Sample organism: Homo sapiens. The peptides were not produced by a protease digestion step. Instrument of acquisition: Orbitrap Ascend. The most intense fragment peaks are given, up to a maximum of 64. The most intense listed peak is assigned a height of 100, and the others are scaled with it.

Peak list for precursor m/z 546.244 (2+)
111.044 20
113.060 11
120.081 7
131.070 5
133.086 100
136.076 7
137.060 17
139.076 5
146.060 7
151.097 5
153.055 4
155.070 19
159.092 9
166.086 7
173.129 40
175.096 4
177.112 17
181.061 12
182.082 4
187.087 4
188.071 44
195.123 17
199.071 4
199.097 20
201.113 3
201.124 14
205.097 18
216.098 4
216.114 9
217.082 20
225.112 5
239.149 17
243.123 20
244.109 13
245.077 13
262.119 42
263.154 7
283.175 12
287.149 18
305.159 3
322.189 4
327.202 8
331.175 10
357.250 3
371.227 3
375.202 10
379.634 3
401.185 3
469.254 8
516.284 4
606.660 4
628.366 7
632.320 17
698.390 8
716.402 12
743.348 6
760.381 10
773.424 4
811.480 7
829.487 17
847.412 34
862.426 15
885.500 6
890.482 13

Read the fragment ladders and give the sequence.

The precursor's neutral mass is 1090.473 Da, given m/z 546.244 and charge 2+.

From a start of water plus a proton (19.018), the y ions read from the C-terminal end:
y1 166.086: +147.068 = F
y2 322.189: +156.103 = R
y3 469.254: +147.065 = F
y4 632.320: +163.066 = Y
y5 760.381: +128.061 = Q
y6 847.412: +87.031 = S
Between the last y ion and the whole peptide (MH+): 244.07 = a gap that fits D + E, or M(+15.99) + P (order open)

Putting the steps together: [244.07]SQYFRF. This is not a full sequence.

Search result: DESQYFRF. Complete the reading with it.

244.07: DE, 244.070 by calculation
Total: 1090.472 Da calculated, 1090.473 Da from the precursor.

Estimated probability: 0.99
Peaks accounted for: y1 at 166.086, y2 at 322.189, y3 at 469.254, y4 at 632.320, y5 at 760.381, y6 at 847.412, b2 at 245.077, y2-NH3 at 305.159, y5-NH3 at 743.348, a2 at 217.082, imm F at 120.081, imm Y at 136.076